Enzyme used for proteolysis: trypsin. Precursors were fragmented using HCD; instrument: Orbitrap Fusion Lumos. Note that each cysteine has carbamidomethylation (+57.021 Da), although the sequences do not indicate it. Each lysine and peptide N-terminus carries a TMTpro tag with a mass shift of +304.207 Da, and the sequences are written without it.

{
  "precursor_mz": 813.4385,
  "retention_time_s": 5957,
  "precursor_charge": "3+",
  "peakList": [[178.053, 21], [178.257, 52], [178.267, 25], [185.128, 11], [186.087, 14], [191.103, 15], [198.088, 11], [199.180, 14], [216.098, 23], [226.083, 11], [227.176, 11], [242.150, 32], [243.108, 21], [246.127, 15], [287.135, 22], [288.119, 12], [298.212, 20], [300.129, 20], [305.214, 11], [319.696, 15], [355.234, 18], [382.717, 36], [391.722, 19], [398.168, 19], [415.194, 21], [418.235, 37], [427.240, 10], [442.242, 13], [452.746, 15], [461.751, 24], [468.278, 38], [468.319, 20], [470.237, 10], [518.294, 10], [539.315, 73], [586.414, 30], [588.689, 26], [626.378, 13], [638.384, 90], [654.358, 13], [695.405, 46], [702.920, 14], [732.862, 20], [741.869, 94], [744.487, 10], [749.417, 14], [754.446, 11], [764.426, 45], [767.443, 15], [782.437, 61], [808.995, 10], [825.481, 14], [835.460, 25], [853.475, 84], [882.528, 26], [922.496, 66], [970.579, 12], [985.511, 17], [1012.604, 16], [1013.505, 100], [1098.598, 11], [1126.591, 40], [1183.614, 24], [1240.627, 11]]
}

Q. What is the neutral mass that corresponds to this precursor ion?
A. 2437.294 Da, the result of (m/z minus 1.00728) times 3.

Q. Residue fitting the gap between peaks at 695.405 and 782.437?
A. Observed difference: 87.032. Matching residue: serine (S). Residue mass: 87.032.

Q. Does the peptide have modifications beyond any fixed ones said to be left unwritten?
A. No, none to report.

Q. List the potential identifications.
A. YAVGSACIGGGQGIALIIQNTA (very strong, 99%)

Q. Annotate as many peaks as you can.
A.
m/z 1013.505: b7
m/z 638.384: b3
m/z 853.475: b6
m/z 539.315: b2
m/z 782.437: b5
m/z 695.405: b4
m/z 764.426: b5-H2O
m/z 1126.591: b8
m/z 468.278: b1
m/z 242.150: int. IQ
m/z 835.460: b6-H2O
m/z 1183.614: b9
m/z 216.098: int. NT
m/z 287.135: y3-H2O
m/z 415.194: y4-H2O
m/z 243.108: int. QN
m/z 300.129: int. GGGQ
m/z 298.212: int. IAL
m/z 468.319: int. LIIQ
m/z 355.234: int. IIQ
m/z 985.511: a7
m/z 191.103: y2
m/z 186.087: int. GQ
m/z 199.180: int. LI-CO
m/z 825.481: y8-H2O
m/z 288.119: y3-NH3
m/z 1098.598: a8
m/z 198.088: int. NT-H2O
m/z 754.446: y7-H2O
m/z 305.214: whole tag
m/z 227.176: int. LI
m/z 185.128: int. IA
m/z 1240.627: b10

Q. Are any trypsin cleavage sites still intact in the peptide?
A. Zero missed sites.

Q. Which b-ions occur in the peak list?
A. b1, b2, b3, b4, b5, b6, b7, b8, b9 and b10.

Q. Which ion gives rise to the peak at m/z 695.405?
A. The peak at m/z 695.405 is assigned to b4, which represents the first 4 residues (YAVG), charge 1+.